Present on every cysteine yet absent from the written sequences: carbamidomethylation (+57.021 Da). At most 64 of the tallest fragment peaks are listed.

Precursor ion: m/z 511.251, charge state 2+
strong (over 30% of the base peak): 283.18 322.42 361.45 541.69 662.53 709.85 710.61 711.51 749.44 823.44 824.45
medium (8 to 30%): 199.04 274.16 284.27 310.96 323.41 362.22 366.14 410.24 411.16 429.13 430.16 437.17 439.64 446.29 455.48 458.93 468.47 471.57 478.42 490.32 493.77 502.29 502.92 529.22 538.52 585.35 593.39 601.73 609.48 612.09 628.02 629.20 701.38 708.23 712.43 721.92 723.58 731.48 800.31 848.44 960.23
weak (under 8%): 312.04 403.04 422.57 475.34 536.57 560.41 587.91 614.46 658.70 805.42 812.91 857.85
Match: VVDDGVDFR
Conf.: 0.99
Alternatives: nothing close
PTMs: none; Matched intensity: 22%; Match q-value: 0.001; Source protein: Very-long-chain aldehyde decarbonylase GL1-3 (GL1-3, Q67WQ7); Species: Oryza sativa; Observed mass: 1020.487 Da
Identified fragments: 322.42 (y2), 437.17 (y3), 593.39 (y5), 708.23 (y6), 823.44 (y7), 199.04 (b2), 429.13 (b4), 585.35 (b6), 805.42 (y7-H2O), 403.04 (y7-H2O^2), 411.16 (b4-H2O), 502.29 (parent-H2O^2)

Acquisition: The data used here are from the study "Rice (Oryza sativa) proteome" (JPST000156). In terms of species, the sample is from Oryza sativa. Sample details: material: undifferentiated cultured cells; extract: tryptic digest. The peptides result from digestion with trypsin. Acquisition was done on LTQ Orbitrap. Low-resolution MS/MS; allow 0.5 m/z on fragment masses.